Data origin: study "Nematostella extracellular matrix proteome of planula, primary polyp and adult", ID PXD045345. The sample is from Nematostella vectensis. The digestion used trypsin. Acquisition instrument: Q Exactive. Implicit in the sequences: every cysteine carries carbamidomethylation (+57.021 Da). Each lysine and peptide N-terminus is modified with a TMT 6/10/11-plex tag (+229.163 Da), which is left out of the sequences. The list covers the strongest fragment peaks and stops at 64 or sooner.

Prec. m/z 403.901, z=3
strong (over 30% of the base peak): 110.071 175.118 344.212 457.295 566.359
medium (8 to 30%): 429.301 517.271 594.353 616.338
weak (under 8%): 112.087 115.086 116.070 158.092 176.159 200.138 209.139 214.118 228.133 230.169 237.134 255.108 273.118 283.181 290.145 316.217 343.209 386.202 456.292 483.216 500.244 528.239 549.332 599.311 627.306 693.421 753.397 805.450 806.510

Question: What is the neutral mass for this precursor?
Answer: It comes to 1208.681 Da, via (m/z − 1.00728) × 3.

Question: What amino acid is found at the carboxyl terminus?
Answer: It is arginine (R).

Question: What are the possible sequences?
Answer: NLHVNLDR
Confidence: 99%

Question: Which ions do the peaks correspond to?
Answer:
- 110.071: immonium H
- 457.295: b2
- 566.359: a3
- 344.212: b1
- 175.118: y1
- 517.271: y4
- 594.353: b3
- 429.301: a2
- 616.338: y5
- 500.244: y4-17
- 273.118: y2-17
- 200.138: int. NL-28
- 214.118: int. VN
- 230.169: intact tag
- 753.397: y6
- 158.092: y1-17
- 290.145: y2
- 316.217: a1
- 112.087: immonium R-17
- 228.133: int. NL
- 386.202: y3-17
- 209.139: int. HV-28
- 693.421: b4
- 599.311: y5-17
- 237.134: int. HV

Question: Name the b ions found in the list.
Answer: b1, b2, b3 and b4.